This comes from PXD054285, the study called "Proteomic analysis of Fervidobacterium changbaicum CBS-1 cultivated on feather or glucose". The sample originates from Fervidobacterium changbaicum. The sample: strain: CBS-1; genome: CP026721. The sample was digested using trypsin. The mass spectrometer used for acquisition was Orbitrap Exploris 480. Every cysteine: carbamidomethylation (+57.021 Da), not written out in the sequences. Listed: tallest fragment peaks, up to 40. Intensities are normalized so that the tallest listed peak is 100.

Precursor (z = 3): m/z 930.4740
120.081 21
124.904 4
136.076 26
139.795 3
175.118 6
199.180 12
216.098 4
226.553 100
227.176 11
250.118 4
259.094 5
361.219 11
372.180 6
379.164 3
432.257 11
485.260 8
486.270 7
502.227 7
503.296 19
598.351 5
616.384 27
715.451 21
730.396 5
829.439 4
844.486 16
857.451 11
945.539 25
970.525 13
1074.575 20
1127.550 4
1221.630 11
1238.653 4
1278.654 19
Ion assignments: y1 +R at 175.118 | y3 +SV at 361.219 | y4 +A at 432.257 | y5 +A at 503.296 | y6 +I at 616.384 | y7 +V at 715.451 | y8 +E at 844.486 | y9 +T at 945.539 | y10 +E at 1074.575 | y11 +F at 1221.630 | y12 +G at 1278.654 | b2 +LL at 227.176 | b4 +EE at 485.260 | b5 +I at 598.351 | b7 +MQ at 857.451 | b8 +I at 970.525 | y5-NH3 at 486.270 | a2 at 199.180 | internal-TN at 216.098 | internal-EE at 259.094 | internal-LEE at 372.180 | internal-YTN at 379.164 | immonium F at 120.081 | immonium Y at 136.076
Peptide call: LLEEIMQIYTNYGFETEVIAASVR
Estimated confidence: 99%
Modifications: none
Mass error: +0.3 ppm
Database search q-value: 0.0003
Measured neutral mass: 2788.400 Da